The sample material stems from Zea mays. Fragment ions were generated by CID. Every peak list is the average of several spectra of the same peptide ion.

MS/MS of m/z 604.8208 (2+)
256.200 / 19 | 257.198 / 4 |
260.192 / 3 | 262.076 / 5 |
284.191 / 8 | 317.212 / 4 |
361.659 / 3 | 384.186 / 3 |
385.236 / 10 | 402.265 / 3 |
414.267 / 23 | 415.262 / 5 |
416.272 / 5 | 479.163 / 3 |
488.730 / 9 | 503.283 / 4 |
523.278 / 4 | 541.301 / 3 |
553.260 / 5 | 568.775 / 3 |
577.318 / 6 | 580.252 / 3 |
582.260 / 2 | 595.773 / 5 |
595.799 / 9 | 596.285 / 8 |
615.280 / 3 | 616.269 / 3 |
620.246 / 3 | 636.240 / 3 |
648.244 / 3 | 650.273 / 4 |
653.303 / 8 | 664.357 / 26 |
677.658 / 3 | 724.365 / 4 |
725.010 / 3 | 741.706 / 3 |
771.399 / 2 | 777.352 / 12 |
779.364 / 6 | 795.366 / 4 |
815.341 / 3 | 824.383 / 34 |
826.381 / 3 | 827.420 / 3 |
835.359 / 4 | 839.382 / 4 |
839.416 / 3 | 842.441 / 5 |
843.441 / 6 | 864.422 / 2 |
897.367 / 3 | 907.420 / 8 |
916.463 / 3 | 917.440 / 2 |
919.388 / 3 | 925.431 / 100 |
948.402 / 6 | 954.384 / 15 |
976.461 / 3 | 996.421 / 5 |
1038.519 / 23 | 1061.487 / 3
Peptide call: K[Acetyl]LTC[Carbamidomethyl]SYPGIK (90%); or [Acetyl]-KLTC[Carbamidomethyl]SYPGIK (10%)
PTMs: acetylation on K1 and carbamidomethylation on C4
Calculated mass: 1207.6271 Da
Bond coverage: 8 of 9
Peak labels (top candidate):
256.200 / 19 [a2+] | 257.198 / 4 [?] |
260.192 / 3 [y2+] | 262.076 / 5 [?] |
284.191 / 8 [b2+] | 317.212 / 4 [y3+] |
361.659 / 3 [?] | 384.186 / 3 [?] |
385.236 / 10 [b3+] | 402.265 / 3 [?] |
414.267 / 23 [y4+] | 415.262 / 5 [?] |
416.272 / 5 [?] | 479.163 / 3 [?] |
488.730 / 9 [?] | 503.283 / 4 [?] |
523.278 / 4 [?] | 541.301 / 3 [?] |
553.260 / 5 [?] | 568.775 / 3 [?] |
577.318 / 6 [y5+] | 580.252 / 3 [?] |
582.260 / 2 [?] | 595.773 / 5 [?] |
595.799 / 9 [p-H2O++] | 596.285 / 8 [p-NH3++] |
615.280 / 3 [b5-NH3+] | 616.269 / 3 [?] |
620.246 / 3 [?] | 636.240 / 3 [?] |
648.244 / 3 [?] | 650.273 / 4 [?] |
653.303 / 8 [?] | 664.357 / 26 [y6+] |
677.658 / 3 [?] | 724.365 / 4 [?] |
725.010 / 3 [?] | 741.706 / 3 [?] |
771.399 / 2 [?] | 777.352 / 12 [b6-H2O+] |
779.364 / 6 [?] | 795.366 / 4 [b6+] |
815.341 / 3 [?] | 824.383 / 34 [y7+] |
826.381 / 3 [?] | 827.420 / 3 [?] |
835.359 / 4 [?] | 839.382 / 4 [?] |
839.416 / 3 [?] | 842.441 / 5 [?] |
843.441 / 6 [?] | 864.422 / 2 [?] |
897.367 / 3 [?] | 907.420 / 8 [y8-H2O+] |
916.463 / 3 [?] | 917.440 / 2 [?] |
919.388 / 3 [?] | 925.431 / 100 [y8+] |
948.402 / 6 [?] | 954.384 / 15 [?] |
976.461 / 3 [?] | 996.421 / 5 [?] |
1038.519 / 23 [y9+] | 1061.487 / 3 [?]